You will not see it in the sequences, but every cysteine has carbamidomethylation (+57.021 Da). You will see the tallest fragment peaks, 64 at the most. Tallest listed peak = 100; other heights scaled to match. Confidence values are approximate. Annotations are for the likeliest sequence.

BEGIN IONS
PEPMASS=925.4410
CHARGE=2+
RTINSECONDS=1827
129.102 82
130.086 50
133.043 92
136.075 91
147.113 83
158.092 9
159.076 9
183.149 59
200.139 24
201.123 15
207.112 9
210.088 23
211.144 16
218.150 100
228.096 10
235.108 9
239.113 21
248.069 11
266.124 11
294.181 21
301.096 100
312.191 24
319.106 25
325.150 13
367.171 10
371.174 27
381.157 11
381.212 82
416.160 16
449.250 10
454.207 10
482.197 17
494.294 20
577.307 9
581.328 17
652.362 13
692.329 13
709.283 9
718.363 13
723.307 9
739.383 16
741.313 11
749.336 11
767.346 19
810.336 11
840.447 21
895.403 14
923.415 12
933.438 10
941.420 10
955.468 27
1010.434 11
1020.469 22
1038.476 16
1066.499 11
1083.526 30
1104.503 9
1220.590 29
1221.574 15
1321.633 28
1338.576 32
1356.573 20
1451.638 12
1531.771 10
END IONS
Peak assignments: 218.150 is y2 | 301.096 is b3-H2O | 133.043 is C(cam) immonium | 136.075 is Y immonium | 147.113 is y1 | 129.102 is y1-H2O | 381.212 is y3 | 183.149 is int(PI-CO) | 130.086 is y1-NH3 | 1338.576 is b13-H2O | 1083.526 is y10 | 1220.590 is y11 | 1321.633 is y12 | 955.468 is y9 | 371.174 is int(CPI) | 319.106 is b3 | 312.191 is int(PIT) | 200.139 is y2-H2O | 294.181 is int(PIT-H2O) | 840.447 is y8 | 239.113 is int(TH) | 494.294 is y4 | 1356.573 is b13 | 767.346 is b7 | 482.197 is int(THQD) | 581.328 is y5 | 211.144 is int(PI) | 416.160 is b4 | 201.123 is y2-NH3 | 895.403 is b8 | 692.329 is int(PITHQD) | 652.362 is y6 | 1451.638 is b14-H2O | 1010.434 is b9 | 248.069 is int(SC) | 1066.499 is y10-NH3 | 749.336 is b7-H2O | 266.124 is int(HQ) | 449.250 is int(PITH) | 1531.771 is y14 | 367.171 is int(THQ) | 159.076 is b2 | 207.112 is int(YA-CO) | 577.307 is int(PITHQ) | 235.108 is int(YA)
Possible identities:
- ASCPITHQDTSASLYAK, 99%
Modified residues: only the fixed ones; Formula: C78H124N22O28S; Error: -0.1 ppm; Bonds covered: 14 of 16; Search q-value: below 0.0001; Protein: Methionyl-tRNA formyltransferase (fmt, B4F1L6); Neutral mass: 1848.867 Da

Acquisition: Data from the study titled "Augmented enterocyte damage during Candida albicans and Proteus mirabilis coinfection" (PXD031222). Species in the dataset: Candida albicans and Proteus mirabilis HI4320. Sample conditions: strain: HI4320; medium: KBM cell culture medium; treatment: none (unconditioned medium); time: 5 h. Cleavage enzyme: trypsin. The spectra were recorded on Q Exactive HF.